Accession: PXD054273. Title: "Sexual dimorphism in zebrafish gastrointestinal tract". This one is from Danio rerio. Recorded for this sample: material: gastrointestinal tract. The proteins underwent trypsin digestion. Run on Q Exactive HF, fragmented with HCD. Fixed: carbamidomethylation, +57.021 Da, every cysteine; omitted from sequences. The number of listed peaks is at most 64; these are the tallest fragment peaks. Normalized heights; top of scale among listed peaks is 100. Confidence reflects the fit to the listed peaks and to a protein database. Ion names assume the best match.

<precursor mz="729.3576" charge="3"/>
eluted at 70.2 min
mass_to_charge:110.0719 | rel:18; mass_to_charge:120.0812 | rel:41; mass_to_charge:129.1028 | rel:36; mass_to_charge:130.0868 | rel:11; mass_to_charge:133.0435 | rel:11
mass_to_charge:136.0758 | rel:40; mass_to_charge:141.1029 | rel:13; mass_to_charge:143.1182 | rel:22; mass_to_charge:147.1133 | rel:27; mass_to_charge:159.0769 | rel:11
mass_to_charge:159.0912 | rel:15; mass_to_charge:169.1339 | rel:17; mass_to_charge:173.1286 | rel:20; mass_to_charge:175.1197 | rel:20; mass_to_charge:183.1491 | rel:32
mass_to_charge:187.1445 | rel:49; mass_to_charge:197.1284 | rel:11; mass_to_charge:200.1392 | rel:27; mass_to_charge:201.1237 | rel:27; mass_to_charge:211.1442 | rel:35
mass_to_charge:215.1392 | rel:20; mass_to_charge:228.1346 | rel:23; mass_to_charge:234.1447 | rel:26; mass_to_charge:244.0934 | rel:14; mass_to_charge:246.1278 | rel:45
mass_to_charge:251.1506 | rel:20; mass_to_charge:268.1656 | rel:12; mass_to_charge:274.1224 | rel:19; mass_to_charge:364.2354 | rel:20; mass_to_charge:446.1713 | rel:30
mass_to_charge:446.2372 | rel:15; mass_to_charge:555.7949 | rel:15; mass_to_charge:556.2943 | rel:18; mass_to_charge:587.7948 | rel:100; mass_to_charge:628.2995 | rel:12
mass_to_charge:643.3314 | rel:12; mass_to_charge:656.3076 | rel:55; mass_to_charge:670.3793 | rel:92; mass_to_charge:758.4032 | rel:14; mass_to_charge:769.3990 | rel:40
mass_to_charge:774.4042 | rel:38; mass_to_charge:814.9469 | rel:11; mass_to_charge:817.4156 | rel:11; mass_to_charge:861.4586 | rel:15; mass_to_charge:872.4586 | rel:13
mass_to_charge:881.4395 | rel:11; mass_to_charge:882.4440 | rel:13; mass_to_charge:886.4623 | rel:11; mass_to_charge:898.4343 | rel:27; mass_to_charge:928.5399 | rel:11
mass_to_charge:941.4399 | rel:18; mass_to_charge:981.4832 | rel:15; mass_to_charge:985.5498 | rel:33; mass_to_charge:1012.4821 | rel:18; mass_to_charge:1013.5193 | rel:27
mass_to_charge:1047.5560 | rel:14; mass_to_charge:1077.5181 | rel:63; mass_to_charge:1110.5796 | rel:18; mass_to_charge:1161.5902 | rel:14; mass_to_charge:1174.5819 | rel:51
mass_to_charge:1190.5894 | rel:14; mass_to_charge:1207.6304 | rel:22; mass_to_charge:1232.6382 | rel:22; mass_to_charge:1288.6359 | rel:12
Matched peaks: 147.1133: y1 | 234.1447: y2 | 670.3793: y6 | 817.4156: y7 | 1174.5819: y10 | 587.7948: y10²⁺ | 1288.6359: y11 | 1013.5193: y18²⁺ | 274.1224: b2 | 446.1713: b4 | 656.3076: b6 | 769.3990: b7 | 898.4343: b8 | 1012.4821: b9 | 129.1028: y1-H2O | 130.0868: y1-NH3 | 556.2943: y5-NH3 | 1110.5796: y10-CH4SO | 555.7949: y10-CH4SO²⁺ | 133.0435: a1 | 246.1278: a2 | 183.1491: int PL-CO | 211.1442: int PL | 244.0934: int EN | 136.0758: immonium Y
Potential peptides:
- CLGDPLLENPPYM(ox)PPLESK - very high, 99%
Modified residues: oxidation on M13 | Monoisotopic mass: 2185.0435 Da | Bonds covered: 11 of 18 | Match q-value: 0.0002 | Species: Danio rerio | Measured neutral mass: 2185.051 Da